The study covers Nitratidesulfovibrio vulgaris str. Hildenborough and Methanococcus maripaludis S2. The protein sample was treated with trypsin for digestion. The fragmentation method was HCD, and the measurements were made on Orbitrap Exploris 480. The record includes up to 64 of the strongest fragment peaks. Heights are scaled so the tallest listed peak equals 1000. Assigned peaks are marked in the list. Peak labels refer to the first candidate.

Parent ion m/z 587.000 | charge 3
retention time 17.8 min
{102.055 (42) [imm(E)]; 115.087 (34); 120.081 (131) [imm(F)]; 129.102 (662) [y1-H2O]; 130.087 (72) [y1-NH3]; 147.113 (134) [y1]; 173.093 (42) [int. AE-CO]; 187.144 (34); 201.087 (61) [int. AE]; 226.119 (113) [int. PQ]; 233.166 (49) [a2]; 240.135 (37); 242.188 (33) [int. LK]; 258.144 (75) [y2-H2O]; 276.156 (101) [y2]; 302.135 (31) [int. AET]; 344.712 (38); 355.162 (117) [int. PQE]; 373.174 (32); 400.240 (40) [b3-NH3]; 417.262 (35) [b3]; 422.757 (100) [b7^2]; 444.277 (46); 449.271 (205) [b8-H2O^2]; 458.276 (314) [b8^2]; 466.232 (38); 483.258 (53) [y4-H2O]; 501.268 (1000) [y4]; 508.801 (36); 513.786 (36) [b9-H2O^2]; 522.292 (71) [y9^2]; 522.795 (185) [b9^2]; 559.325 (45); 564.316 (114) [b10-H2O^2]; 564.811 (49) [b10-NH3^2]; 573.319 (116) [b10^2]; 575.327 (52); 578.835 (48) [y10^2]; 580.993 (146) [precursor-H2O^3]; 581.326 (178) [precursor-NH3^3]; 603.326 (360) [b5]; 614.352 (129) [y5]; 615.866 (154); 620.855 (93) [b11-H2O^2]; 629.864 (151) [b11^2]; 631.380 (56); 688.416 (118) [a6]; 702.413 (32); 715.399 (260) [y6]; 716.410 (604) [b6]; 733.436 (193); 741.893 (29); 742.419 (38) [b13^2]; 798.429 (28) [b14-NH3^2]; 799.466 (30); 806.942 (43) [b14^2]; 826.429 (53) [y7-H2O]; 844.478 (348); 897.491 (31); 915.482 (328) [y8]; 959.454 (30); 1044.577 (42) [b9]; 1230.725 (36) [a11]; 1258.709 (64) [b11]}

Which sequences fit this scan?
FLRGELKAETIPQEK (99%)

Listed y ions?
y1, y2, y4, y5, y6, y8, y9 and y10.

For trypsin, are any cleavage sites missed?
After R3 and K7; 2 in total.

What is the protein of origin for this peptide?
Pyruvate carboxylase subunit B (pycB, Q6M0D1, Methanococcus maripaludis), residues 439 to 453.